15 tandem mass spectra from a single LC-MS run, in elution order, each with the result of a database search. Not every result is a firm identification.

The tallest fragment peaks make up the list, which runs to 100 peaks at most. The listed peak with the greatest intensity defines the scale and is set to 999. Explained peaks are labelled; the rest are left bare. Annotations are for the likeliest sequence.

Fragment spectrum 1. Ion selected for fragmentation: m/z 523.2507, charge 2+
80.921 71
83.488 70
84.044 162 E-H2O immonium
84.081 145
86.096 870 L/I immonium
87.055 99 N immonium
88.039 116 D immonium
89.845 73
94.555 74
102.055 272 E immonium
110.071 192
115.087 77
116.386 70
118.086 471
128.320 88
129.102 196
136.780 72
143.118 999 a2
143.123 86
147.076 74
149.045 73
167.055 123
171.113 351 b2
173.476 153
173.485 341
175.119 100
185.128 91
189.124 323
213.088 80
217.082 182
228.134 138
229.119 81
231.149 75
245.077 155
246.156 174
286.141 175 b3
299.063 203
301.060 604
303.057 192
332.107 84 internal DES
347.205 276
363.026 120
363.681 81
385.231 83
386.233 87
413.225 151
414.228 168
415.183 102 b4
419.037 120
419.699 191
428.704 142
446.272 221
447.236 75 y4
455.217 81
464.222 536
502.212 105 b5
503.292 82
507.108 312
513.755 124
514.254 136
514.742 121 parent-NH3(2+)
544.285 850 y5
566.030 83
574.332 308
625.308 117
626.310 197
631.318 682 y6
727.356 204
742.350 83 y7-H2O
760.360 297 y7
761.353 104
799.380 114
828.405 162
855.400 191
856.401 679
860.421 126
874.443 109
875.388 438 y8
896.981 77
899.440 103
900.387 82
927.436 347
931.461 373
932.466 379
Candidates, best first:
1. GLDESPSRNA: secure

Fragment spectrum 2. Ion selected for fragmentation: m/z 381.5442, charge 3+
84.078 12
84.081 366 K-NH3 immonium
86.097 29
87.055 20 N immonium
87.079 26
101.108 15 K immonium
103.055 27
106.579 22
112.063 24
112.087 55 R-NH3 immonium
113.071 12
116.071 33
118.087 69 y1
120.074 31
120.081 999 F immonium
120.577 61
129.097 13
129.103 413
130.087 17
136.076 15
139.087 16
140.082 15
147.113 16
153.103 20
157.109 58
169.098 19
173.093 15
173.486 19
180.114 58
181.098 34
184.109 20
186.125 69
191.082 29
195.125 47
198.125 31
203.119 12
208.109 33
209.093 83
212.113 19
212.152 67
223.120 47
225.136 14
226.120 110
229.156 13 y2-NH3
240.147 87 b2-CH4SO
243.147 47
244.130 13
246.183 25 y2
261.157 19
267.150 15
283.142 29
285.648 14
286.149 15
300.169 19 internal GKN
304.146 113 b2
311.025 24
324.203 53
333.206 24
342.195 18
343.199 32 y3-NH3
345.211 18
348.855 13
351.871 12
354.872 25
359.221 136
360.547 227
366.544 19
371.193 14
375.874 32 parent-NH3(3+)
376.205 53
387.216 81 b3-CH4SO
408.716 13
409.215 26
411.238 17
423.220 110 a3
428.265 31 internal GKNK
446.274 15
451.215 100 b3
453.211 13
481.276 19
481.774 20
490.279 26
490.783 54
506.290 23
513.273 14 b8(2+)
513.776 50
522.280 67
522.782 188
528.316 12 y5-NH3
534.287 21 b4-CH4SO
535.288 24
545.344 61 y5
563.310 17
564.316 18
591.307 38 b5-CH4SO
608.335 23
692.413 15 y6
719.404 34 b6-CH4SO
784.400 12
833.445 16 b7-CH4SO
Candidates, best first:
1. RM[+15.9949]FFGKNKV: secure

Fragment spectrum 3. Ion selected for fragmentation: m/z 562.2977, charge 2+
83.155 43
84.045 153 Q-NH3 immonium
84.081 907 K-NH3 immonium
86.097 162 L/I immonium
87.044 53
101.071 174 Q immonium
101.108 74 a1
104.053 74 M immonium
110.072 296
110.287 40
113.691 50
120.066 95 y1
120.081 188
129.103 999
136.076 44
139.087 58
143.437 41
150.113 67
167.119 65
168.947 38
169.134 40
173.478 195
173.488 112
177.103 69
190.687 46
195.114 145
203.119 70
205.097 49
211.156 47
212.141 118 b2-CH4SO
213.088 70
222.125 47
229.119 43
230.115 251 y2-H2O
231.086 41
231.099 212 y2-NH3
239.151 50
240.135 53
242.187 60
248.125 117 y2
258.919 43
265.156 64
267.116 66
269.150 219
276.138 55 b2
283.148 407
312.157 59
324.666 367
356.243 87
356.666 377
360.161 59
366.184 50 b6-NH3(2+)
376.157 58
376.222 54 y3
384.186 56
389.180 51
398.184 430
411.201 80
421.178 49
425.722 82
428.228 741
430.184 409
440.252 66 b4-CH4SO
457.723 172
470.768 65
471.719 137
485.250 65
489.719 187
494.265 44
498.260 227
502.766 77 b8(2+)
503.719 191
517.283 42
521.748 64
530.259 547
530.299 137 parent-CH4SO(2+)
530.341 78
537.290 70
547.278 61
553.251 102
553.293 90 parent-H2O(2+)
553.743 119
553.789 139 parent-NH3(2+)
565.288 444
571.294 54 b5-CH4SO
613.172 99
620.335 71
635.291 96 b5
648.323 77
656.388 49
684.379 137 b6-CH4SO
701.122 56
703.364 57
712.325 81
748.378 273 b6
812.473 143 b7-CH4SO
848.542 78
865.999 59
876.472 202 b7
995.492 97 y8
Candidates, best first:
1. KM[+15.9949]LDMLKQT: favoured
2. KMLDM[+15.9949]LKQT: outside chance

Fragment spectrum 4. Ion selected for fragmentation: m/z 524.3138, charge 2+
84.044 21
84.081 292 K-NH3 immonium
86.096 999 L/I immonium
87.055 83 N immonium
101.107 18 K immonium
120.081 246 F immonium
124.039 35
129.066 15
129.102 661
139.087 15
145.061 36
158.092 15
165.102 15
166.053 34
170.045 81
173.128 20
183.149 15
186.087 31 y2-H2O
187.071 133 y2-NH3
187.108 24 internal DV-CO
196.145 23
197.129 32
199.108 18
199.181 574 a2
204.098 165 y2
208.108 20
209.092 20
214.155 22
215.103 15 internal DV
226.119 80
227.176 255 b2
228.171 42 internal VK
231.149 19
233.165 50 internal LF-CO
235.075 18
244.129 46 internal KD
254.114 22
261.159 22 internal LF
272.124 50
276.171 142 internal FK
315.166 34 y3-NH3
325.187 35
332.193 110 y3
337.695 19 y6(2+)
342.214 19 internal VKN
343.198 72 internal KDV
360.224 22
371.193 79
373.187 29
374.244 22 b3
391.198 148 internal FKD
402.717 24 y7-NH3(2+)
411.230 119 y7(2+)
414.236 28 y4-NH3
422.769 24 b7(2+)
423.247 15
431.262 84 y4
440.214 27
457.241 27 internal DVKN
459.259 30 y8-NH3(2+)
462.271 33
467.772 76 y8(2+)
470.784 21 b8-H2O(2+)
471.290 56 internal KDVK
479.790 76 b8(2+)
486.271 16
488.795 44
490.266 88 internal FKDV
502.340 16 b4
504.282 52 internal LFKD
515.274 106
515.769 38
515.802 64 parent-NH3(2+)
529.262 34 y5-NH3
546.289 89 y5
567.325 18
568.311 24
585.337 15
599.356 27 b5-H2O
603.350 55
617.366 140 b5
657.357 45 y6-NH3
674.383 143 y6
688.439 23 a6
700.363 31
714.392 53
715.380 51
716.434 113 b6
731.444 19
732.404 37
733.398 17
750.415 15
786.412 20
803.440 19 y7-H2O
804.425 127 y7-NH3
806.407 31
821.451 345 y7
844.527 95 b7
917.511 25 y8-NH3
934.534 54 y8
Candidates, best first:
1. LLFKDVKNA: secure

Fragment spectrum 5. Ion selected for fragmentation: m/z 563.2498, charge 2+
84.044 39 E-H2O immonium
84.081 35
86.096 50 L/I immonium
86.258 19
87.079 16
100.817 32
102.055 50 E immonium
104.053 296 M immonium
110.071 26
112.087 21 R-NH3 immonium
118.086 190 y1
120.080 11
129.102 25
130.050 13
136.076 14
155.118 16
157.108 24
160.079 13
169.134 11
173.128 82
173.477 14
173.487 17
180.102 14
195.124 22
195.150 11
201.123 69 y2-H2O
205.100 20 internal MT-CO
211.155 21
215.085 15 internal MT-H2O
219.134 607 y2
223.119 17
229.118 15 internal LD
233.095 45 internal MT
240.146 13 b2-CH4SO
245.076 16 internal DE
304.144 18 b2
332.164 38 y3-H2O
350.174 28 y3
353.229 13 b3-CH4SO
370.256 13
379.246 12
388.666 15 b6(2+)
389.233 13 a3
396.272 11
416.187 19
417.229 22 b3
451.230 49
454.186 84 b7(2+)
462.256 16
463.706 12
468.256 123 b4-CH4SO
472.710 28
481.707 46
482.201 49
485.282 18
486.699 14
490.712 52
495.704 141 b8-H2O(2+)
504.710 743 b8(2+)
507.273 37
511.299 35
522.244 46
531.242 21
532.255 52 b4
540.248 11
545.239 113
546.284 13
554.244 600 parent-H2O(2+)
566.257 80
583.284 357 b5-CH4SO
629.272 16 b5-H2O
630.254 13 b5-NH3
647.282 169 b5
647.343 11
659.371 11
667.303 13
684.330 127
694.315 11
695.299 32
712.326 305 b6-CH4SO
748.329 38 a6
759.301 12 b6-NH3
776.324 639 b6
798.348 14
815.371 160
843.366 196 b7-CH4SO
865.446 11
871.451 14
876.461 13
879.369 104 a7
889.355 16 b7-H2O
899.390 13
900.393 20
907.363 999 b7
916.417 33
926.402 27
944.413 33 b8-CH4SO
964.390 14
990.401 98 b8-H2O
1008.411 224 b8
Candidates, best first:
1. RM[+15.9949]LDDEMTV: secure

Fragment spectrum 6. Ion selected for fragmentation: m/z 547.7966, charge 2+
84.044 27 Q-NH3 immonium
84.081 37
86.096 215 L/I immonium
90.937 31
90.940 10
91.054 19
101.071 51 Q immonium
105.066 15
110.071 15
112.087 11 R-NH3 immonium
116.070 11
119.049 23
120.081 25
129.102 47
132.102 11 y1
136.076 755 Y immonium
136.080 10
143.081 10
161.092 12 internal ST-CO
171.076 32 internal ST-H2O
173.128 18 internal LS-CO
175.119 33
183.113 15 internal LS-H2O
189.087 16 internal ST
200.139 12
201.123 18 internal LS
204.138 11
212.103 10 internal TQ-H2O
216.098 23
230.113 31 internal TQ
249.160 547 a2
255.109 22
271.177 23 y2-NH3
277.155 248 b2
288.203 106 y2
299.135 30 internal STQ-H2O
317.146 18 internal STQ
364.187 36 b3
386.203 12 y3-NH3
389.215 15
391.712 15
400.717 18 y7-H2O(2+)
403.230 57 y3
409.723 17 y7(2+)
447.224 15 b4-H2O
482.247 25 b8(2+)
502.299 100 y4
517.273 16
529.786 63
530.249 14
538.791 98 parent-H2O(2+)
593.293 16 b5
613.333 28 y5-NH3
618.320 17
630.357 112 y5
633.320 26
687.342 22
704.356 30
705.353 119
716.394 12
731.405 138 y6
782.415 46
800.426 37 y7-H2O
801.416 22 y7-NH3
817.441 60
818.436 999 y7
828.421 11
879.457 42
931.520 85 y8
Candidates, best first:
1. YLSTQVDRL: secure

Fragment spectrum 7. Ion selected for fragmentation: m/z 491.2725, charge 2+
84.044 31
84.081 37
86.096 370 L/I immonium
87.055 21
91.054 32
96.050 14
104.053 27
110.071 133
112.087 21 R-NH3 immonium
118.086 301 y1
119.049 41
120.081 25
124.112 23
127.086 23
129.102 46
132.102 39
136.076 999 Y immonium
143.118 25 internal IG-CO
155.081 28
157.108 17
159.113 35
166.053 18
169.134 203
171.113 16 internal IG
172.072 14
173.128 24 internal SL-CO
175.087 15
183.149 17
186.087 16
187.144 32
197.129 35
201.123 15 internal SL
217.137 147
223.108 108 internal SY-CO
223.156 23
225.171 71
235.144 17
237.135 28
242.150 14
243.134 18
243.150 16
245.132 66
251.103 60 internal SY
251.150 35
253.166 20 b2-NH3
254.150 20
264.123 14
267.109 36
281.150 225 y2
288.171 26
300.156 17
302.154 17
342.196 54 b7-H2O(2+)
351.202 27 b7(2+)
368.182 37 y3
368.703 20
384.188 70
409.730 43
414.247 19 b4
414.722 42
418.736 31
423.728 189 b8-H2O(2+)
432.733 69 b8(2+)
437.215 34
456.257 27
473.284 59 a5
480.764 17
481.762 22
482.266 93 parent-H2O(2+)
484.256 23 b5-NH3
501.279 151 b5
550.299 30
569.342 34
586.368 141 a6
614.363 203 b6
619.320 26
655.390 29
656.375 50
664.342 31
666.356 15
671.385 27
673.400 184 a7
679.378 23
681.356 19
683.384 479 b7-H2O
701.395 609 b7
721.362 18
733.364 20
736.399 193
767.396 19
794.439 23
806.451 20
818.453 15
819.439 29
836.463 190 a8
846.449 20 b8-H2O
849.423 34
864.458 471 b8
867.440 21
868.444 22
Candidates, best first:
1. RIGSSLSYV: secure
Likely interfering peptide: LMGPVVHEV/2 at m/z 490.77, with 245.132 b2 | 302.154 b3 | 384.188 y3 | 679.378 y6 | 736.399 y7 | 867.440 y8

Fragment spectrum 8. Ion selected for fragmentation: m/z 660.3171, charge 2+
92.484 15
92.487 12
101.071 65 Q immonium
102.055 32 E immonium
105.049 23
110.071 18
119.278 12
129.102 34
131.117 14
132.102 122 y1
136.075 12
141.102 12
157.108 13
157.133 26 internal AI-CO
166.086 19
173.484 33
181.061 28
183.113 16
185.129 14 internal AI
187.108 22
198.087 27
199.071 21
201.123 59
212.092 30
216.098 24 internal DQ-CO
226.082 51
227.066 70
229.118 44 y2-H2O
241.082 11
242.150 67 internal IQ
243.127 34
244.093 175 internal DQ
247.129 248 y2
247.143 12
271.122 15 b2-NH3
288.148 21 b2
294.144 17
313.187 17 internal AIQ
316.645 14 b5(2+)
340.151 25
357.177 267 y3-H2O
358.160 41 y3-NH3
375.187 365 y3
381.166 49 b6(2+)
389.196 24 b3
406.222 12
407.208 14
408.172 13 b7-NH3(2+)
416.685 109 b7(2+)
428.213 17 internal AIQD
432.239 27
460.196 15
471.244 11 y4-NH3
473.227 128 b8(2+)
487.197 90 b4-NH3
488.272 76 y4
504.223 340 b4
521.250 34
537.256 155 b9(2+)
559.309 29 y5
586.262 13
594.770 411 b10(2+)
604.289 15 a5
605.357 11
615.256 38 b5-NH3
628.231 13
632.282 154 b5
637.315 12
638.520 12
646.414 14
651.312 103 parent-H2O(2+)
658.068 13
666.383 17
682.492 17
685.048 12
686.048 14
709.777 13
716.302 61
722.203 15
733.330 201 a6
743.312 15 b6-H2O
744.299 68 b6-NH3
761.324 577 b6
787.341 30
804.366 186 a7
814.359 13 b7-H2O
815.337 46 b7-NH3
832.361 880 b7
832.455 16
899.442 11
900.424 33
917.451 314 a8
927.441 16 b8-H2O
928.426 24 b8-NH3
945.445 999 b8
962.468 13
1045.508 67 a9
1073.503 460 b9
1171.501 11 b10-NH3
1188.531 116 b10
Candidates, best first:
1. RMTDQEAIQDL: secure

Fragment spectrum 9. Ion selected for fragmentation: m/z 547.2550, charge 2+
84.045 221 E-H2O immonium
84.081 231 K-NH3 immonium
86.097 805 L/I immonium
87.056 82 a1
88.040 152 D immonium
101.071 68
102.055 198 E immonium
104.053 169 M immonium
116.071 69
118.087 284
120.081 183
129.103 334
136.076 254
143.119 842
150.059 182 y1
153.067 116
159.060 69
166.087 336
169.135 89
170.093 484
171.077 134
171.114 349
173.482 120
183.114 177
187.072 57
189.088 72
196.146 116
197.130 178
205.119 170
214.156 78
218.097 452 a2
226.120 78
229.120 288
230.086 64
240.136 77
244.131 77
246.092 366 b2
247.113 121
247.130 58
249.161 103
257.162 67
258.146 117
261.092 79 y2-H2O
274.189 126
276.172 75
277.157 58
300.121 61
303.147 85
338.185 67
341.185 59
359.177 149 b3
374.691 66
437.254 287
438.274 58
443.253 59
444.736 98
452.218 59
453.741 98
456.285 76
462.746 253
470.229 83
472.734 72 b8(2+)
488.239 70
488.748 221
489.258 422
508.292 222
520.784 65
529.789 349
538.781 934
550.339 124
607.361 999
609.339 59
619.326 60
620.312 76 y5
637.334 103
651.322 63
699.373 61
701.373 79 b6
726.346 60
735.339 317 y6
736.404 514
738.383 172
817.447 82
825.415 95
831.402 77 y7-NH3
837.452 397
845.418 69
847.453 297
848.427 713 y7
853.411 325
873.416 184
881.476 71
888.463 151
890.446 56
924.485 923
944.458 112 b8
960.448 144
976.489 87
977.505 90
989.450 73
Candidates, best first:
1. NMLDKVNEM: secure
Likely interfering peptide: GLESTGIYRV/2 at m/z 547.80, with 118.087 y1 | 171.114 b2 | 274.189 y2 | 437.254 y3 | 488.239 b5 | 550.339 y4 | 607.361 y5 | 924.485 y8

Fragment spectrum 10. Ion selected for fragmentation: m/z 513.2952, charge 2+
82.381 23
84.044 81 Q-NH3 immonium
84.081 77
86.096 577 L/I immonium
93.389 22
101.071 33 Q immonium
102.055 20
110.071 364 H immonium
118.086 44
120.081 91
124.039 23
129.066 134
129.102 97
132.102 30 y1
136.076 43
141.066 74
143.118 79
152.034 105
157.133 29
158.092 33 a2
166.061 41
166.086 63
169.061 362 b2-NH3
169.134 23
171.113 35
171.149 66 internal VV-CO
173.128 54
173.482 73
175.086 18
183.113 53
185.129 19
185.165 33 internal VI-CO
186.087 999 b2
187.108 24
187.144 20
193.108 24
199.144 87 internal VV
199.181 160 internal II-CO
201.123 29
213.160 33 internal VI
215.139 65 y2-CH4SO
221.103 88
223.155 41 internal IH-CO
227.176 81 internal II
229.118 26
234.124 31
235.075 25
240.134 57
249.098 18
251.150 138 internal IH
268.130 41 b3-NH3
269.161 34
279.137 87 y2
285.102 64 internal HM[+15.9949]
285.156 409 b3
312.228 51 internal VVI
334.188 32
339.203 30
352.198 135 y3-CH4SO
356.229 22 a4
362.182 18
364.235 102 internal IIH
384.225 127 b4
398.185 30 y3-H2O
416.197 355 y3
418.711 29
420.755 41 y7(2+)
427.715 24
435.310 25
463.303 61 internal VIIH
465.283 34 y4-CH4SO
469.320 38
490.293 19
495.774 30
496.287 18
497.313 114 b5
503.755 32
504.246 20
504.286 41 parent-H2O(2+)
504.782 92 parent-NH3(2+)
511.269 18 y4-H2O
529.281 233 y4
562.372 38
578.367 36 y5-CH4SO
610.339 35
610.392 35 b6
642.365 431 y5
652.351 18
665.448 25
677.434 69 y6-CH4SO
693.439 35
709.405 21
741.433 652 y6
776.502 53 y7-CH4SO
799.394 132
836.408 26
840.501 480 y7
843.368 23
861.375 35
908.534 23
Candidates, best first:
1. GQVVIIHM[+15.9949]L: secure

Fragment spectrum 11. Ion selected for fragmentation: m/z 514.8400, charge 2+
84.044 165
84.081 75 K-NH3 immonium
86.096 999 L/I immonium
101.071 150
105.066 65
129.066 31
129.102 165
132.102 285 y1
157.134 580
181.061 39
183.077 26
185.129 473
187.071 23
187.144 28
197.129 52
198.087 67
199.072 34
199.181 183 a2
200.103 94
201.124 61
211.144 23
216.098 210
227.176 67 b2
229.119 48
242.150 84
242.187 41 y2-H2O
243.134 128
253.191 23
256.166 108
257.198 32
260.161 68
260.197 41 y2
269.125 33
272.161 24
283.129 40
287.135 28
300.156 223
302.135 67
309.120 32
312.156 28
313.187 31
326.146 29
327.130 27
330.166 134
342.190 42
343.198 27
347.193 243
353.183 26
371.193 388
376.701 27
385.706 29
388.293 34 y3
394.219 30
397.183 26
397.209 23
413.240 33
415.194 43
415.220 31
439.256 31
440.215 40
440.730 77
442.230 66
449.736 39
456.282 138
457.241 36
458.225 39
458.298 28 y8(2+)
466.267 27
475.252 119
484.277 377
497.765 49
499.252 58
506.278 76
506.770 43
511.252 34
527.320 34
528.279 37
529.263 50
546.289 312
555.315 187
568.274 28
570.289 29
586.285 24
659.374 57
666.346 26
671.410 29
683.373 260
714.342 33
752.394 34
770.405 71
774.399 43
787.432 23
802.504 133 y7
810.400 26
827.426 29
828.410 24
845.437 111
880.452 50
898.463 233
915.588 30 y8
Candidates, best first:
1. LLSDVLKKL: favoured
2. LLETAKLKL: outside chance

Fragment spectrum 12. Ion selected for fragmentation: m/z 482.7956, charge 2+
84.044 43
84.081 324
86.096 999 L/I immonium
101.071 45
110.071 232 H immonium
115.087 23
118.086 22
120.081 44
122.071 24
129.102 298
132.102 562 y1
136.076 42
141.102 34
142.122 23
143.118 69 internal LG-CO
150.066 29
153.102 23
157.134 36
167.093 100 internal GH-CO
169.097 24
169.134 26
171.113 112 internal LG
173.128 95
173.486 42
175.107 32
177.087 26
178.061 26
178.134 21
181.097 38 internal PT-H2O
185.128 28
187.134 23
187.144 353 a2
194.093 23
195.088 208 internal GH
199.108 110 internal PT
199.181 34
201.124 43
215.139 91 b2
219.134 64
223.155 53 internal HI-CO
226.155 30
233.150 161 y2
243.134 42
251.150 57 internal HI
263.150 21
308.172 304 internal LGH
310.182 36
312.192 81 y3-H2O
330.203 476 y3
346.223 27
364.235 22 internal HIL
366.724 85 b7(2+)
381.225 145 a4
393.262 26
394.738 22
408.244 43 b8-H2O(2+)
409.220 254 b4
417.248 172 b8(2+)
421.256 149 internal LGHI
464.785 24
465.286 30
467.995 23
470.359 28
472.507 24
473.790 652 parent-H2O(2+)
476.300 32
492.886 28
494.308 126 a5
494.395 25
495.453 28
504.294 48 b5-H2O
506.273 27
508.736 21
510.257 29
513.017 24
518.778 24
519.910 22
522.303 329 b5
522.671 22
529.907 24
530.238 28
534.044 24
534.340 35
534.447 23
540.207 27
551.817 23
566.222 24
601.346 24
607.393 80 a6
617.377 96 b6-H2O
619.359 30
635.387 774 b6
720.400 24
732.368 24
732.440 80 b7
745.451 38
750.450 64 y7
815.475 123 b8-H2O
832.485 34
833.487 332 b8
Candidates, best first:
1. TLGHILPTL: secure

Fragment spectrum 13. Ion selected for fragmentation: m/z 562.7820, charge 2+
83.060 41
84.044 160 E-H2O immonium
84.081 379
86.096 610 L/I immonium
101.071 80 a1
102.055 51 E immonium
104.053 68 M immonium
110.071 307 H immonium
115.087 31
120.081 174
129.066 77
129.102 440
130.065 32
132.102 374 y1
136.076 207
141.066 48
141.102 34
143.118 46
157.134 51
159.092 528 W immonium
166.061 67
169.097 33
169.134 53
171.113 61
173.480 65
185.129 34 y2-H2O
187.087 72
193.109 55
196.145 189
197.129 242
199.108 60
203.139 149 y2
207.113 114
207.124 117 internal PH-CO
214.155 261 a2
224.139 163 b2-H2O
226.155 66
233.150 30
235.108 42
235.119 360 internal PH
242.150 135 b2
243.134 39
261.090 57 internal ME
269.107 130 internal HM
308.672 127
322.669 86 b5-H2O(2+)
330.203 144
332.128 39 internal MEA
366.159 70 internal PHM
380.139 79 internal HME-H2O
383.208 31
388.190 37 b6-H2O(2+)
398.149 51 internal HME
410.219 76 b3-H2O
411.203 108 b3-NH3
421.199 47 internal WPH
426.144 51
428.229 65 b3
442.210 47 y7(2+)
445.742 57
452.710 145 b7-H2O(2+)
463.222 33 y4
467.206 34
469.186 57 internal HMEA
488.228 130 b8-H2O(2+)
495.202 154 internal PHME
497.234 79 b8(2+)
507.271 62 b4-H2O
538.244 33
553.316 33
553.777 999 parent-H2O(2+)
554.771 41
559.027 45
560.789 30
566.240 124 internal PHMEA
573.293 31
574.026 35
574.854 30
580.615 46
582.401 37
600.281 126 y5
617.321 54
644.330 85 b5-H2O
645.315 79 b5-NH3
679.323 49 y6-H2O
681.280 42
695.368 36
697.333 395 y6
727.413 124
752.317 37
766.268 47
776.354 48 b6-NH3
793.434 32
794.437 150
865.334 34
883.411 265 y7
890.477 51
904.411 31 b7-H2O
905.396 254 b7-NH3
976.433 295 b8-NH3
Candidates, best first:
1. QLWPHMEAL: secure

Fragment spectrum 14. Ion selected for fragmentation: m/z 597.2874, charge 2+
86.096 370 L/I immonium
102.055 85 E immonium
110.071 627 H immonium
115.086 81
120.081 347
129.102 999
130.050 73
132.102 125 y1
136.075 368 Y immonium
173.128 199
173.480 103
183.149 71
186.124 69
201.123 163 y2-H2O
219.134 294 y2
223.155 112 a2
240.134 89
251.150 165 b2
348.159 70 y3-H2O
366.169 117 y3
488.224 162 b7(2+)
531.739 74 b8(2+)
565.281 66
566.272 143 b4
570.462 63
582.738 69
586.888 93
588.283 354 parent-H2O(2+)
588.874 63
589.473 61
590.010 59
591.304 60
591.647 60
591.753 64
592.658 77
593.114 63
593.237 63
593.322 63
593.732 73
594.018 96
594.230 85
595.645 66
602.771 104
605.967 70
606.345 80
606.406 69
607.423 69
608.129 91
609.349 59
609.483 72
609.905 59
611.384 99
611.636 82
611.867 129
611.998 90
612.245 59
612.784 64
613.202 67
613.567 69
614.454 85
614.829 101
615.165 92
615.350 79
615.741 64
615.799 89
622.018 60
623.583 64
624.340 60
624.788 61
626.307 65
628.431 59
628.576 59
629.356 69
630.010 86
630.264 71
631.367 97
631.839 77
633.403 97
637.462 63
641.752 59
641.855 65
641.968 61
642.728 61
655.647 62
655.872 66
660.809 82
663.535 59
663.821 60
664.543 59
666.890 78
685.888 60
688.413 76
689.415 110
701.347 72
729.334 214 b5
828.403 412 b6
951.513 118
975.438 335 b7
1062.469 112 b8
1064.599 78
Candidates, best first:
1. HLWEYVM[+15.9949]SI: secure

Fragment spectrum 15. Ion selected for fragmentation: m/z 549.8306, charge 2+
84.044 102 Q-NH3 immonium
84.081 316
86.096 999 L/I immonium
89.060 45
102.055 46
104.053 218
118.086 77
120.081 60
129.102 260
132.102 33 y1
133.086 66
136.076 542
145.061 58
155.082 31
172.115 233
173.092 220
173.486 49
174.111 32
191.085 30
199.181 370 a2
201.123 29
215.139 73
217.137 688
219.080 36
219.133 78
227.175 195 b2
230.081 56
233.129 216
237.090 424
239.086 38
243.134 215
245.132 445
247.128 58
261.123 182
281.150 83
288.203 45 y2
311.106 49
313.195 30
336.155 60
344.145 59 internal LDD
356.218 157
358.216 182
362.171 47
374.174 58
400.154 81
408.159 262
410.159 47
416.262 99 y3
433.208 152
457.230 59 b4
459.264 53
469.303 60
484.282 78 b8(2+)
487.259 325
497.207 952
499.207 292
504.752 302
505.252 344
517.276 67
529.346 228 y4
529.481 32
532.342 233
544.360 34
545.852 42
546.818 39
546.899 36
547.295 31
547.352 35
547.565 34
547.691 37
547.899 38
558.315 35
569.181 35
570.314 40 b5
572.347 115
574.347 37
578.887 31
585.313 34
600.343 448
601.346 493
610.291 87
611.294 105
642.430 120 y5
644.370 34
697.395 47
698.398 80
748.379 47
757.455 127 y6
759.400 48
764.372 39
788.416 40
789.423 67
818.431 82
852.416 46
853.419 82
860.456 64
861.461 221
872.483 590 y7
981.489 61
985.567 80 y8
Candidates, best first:
1. LLDDILQRL: secure
Likely interfering peptide: MLLEIPYM[+15.9949]A/2 at m/z 548.78, with 237.090 y2 | 245.132 b2 | 358.216 b3 | 400.154 y3 | 487.259 b4 | 497.207 y4 | 600.343 b5 | 610.291 y5 | 697.395 b6 | 852.416 y7 | 860.456 b7

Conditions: This one is from Homo sapiens. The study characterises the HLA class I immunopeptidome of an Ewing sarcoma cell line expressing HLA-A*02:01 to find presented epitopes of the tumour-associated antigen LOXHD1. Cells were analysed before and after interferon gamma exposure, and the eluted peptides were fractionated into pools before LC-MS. These peptides were analyzed without prior protease digestion. Precursors were fragmented using HCD; instrument: Orbitrap Fusion.